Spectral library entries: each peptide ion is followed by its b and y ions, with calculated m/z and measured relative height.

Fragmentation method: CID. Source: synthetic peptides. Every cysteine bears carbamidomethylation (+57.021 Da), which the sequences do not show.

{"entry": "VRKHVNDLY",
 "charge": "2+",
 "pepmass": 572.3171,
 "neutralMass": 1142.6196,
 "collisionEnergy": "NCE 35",
 "ms2": [[256.177, 30, "b2+"], [295.165, 40, "y2+"], [367.725, 20, "b6++"], [384.272, 180, "b3+"], [410.192, 10, "y3+"], [425.238, 260, "b7++"], [481.780, 999, "b8++"], [521.331, 50, "b4+"], [522.783, 80, "y8++"], [524.235, 30, "y4+"], [620.399, 90, "b5+"], [734.442, 40, "b6+"], [760.362, 130, "y6+"], [849.469, 90, "b7+"], [888.457, 20, "y7+"]]}

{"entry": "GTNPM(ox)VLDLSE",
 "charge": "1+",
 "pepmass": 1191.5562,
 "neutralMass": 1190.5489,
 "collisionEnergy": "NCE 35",
 "ms2": [[517.208, 10, "b5+"], [616.276, 120, "b6+"], [675.356, 10, "y6+"], [729.360, 230, "b7+"], [844.387, 180, "b8+"], [919.444, 450, "y8+"], [957.471, 999, "b9+"], [1033.487, 60, "y9+"], [1044.503, 480, "b10+"]]}

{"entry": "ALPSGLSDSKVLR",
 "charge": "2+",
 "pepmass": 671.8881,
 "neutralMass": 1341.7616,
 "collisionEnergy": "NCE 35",
 "ms2": [[487.785, 20, "y9++"], [539.319, 20, "b6+"], [579.828, 999, "y11++"], [602.398, 20, "y5+"], [636.370, 20, "y12++"], [717.425, 10, "y6+"], [804.457, 50, "y7+"], [917.541, 10, "y8+"], [974.563, 20, "y9+"], [1061.595, 10, "y10+"], [1158.648, 40, "y11+"]]}

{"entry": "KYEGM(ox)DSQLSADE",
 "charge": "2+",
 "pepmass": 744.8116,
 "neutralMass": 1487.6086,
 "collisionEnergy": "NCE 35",
 "ms2": [[263.087, 200, "y2+"], [292.166, 20, "b2+"], [334.124, 60, "y3+"], [370.650, 30, "b6++"], [414.166, 40, "b7++"], [421.208, 280, "b3+"], [478.230, 30, "b4+"], [534.241, 320, "y5+"], [578.253, 90, "b10++"], [613.772, 110, "b11++"], [625.265, 140, "b5+"], [662.299, 509, "y6+"], [671.285, 769, "b12++"], [827.324, 90, "b7+"], [864.358, 50, "y8+"], [955.383, 390, "b8+"], [1011.394, 10, "y9+"], [1068.467, 999, "b9+"], [1155.499, 280, "b10+"], [1197.458, 40, "y11+"], [1226.536, 420, "b11+"], [1341.563, 40, "b12+"]]}

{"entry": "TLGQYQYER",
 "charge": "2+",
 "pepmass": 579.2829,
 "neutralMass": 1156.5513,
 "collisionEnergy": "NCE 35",
 "ms2": [[175.119, 10, "y1+"], [215.139, 160, "b2+"], [272.160, 20, "b3+"], [304.162, 30, "y2+"], [400.219, 70, "b4+"], [443.706, 10, "y6++"], [467.225, 120, "y3+"], [472.217, 160, "y7++"], [528.759, 50, "y8++"], [563.282, 40, "b5+"], [595.283, 120, "y4+"], [691.341, 30, "b6+"], [758.347, 350, "y5+"], [854.404, 20, "b7+"], [886.405, 60, "y6+"], [943.427, 999, "y7+"], [983.447, 30, "b8+"]]}

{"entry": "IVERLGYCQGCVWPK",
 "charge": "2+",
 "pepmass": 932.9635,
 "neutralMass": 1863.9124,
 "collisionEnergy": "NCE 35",
 "ms2": [[430.245, 110, "y3+"], [498.303, 60, "b4+"], [517.731, 10, "y8++"], [529.313, 30, "y4+"], [588.795, 30, "b10++"], [611.388, 40, "b5+"], [627.773, 20, "y10++"], [668.409, 110, "b6+"], [684.315, 10, "y11++"], [689.344, 70, "y5+"], [718.345, 20, "b12++"], [746.365, 110, "y6+"], [762.366, 160, "y12++"], [811.384, 110, "b13++"], [826.887, 90, "y13++"], [831.472, 90, "b7+"], [859.911, 140, "b14++"], [874.424, 70, "y7+"], [876.421, 30, "y14++"], [991.503, 40, "b8+"], [1034.455, 60, "y8+"], [1119.562, 60, "b9+"], [1176.583, 70, "b10+"], [1197.518, 40, "y9+"], [1254.539, 100, "y10+"], [1336.614, 90, "b11+"], [1367.624, 50, "y11+"], [1435.682, 440, "b12+"], [1523.725, 10, "y12+"], [1621.761, 999, "b13+"], [1652.767, 10, "y13+"]]}

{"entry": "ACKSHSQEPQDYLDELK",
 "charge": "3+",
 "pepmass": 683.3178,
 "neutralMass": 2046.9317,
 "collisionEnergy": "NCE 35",
 "ms2": [[232.075, 34, "b2+"], [260.197, 170, "y2+"], [292.634, 23, "b5++"], [336.150, 34, "b6++"], [360.170, 45, "b3+"], [389.239, 148, "y3+"], [390.711, 57, "y6++"], [400.179, 68, "b7++"], [447.202, 57, "b4+"], [448.224, 23, "y7++"], [464.701, 238, "b8++"], [504.266, 193, "y4+"], [513.227, 68, "b9++"], [560.780, 999, "y9++"], [577.256, 193, "b10++"], [584.261, 238, "b5+"], [617.350, 238, "y5+"], [625.301, 148, "y10++"], [634.770, 443, "b11++"], [671.293, 693, "b6+"], [689.330, 34, "y11++"], [716.302, 102, "b12++"], [732.846, 136, "y12++"], [772.844, 114, "b13++"], [780.414, 386, "y6+"], [799.352, 148, "b7+"], [801.376, 136, "y13++"], [830.357, 340, "b14++"], [844.892, 352, "y14++"], [894.878, 522, "b15++"], [895.441, 647, "y7+"], [908.939, 579, "y15++"], [928.394, 704, "b8+"], [951.420, 307, "b16++"], [988.955, 34, "y16++"], [1023.499, 102, "y8+"], [1025.447, 23, "b9+"], [1120.552, 693, "y9+"], [1249.595, 68, "y10+"], [1268.532, 11, "b11+"], [1377.653, 11, "y11+"], [1464.685, 23, "y12+"]]}

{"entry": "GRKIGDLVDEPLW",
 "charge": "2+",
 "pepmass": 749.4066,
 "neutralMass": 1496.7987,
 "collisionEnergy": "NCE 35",
 "ms2": [[314.182, 22, "b6++"], [318.181, 163, "y2+"], [342.225, 65, "b3+"], [370.724, 33, "b7++"], [415.234, 304, "y3+"], [420.259, 33, "b8++"], [455.309, 98, "b4+"], [477.772, 109, "b9++"], [512.330, 141, "b5+"], [542.293, 98, "b10++"], [544.277, 185, "y4+"], [590.820, 152, "b11++"], [627.357, 293, "b6+"], [642.845, 65, "y11++"], [647.362, 999, "b12++"], [659.304, 54, "y5+"], [720.896, 261, "y12++"], [740.441, 304, "b7+"], [758.372, 11, "y6+"], [839.510, 326, "b8+"], [871.456, 152, "y7+"], [954.537, 847, "b9+"], [986.483, 22, "y8+"], [1043.504, 43, "y9+"], [1083.579, 956, "b10+"], [1156.589, 33, "y10+"], [1180.632, 33, "b11+"], [1284.683, 11, "y11+"], [1293.716, 141, "b12+"]]}